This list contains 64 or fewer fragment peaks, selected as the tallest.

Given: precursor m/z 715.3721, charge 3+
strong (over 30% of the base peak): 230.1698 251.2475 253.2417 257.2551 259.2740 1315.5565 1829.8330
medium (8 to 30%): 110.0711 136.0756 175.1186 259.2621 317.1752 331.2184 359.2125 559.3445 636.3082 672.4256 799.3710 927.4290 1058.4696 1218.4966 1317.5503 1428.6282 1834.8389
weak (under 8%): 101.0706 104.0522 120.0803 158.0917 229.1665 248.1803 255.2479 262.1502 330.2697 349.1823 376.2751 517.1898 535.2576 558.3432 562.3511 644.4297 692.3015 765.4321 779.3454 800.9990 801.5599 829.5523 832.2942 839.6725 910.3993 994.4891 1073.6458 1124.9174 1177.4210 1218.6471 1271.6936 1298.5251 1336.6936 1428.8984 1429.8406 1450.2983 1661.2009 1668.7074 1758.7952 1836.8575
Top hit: [TMT6plex]-EK[TMT6plex]LPC[Carbamidomethyl]MQYTWSSR (secure, 99%)
Chemical formula: C89[13C]8H152N22[15N]2O26S2
Share of listed intensity explained: 34%
Cleavages seen: 12 of 12
Measured neutral mass: 2143.094 Da
Peak labels: y1 (175.1186) | y2 (262.1502) | y3 (349.1823) | y4 (535.2576) | y5 (636.3082) | y6 (799.3710) | y7 (927.4290) | y8 (1058.4696) | y9 (1218.4966) | y10 (1315.5565) | y11 (1428.6282) | b1 (359.2125) | b3 (829.5523) | y1-NH3 (158.0917) | y7-NH3 (910.3993) | y10-NH3 (1298.5251) | a1 (331.2184) | a3 (801.5599) | internal PC[Carbamidomethyl]MQ (517.1898) | imm. Q (101.0706) | imm. M (104.0522) | imm. Y (136.0756) | whole tag (230.1698)

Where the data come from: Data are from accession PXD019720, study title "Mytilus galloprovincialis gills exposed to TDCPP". Derived from Mytilus galloprovincialis. Sample details: run type: fraction series; material: gills; mixed conditions: control, solvent control (acetone) and TDCPP 10 µg/L at 7 and 28 days; extract: high pH reversed-phase peptide fraction; fraction: fraction 7. The proteins underwent trypsin digestion. The spectra were recorded on LTQ Orbitrap Elite.